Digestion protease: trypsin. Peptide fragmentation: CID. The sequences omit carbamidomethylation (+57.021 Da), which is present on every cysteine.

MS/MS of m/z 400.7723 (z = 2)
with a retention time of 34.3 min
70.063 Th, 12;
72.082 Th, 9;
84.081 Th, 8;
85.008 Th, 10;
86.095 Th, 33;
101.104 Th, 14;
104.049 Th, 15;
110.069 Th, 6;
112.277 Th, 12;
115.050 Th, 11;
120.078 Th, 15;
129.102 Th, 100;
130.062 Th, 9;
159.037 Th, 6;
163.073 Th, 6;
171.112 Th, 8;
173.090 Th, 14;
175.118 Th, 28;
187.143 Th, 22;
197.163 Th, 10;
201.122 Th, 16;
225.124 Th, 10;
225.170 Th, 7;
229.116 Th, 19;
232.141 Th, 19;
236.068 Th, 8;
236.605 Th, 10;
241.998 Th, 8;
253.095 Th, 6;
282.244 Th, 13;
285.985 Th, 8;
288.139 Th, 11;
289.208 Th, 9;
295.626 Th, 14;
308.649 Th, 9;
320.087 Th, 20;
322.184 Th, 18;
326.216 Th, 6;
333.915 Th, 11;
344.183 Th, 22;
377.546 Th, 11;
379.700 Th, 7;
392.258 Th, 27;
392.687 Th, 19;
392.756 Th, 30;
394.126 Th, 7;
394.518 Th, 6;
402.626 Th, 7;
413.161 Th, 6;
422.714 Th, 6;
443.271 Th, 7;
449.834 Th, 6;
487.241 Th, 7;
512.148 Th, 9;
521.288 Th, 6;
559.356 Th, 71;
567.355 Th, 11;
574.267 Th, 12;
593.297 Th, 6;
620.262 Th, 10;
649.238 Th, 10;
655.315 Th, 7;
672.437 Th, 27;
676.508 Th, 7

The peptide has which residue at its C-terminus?
Arginine, symbol R.

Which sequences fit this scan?
KITLIGR
ID confidence: 98%
Lower-ranked matches: none in contention

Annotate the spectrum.
559.356 is y(5), 86.095 is imm L/I, 175.118 is y(1), 392.258 is prec-NH3^2, 672.437 is y(6), 232.141 is y(2), 84.081 is imm K-NH3

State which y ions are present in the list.
y1, y2, y5 and y6.

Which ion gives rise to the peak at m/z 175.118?
m/z 175.118: y(1), the last residue (R), charge 1+.

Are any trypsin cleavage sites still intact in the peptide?
The count is 1, after K1.

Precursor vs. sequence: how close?
The m/z should be 400.7713 in theory, so the error is +2.6 ppm.